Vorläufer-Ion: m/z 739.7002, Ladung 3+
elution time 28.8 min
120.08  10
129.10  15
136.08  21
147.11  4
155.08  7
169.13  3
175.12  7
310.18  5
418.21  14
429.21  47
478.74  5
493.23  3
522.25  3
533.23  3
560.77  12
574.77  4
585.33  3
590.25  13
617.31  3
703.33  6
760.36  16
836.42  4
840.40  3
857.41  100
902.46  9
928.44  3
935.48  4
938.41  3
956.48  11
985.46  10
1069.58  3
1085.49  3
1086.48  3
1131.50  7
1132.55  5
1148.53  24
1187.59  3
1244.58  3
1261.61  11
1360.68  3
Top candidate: IDDKLNNDGYIVPGLGDAGDR [99%]
Modifications: none | Molecular formula: C94H149N27O35 | Mass error: +3.5 ppm | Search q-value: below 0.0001 | Protein: Uracil phosphoribosyltransferase (upp, Q6LZE9) | Precursor neutral mass: 2216.079 Da
Peak identities: 136.08 is Y immonium | 155.08 is internal-PG | 175.12 is y1 | 418.21 is y4 | 429.21 is y9^2 | 478.74 is y10^2 | 493.23 is b9^2 | 533.23 is y5 | 574.77 is b10^2 | 585.33 is b5 | 590.25 is y6 | 703.33 is y7 | 760.36 is y8 | 857.41 is y9 | 928.44 is b8 | 956.48 is y10 | 985.46 is b9 | 1069.58 is y11 | 1131.50 is b10-17 | 1148.53 is b10 | 1244.58 is b11-17 | 1261.61 is b11 | 1360.68 is b12

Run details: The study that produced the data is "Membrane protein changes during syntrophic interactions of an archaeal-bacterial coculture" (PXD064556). The study's record names Nitratidesulfovibrio vulgaris str. Hildenborough and Methanococcus maripaludis S2. Sample conditions: treatment: monoculture; material: whole cells; medium: CCMA medium, anaerobic, 37 °C; time: stationary phase. Protein cleavage by trypsin. Acquired on Orbitrap Exploris 480 with HCD.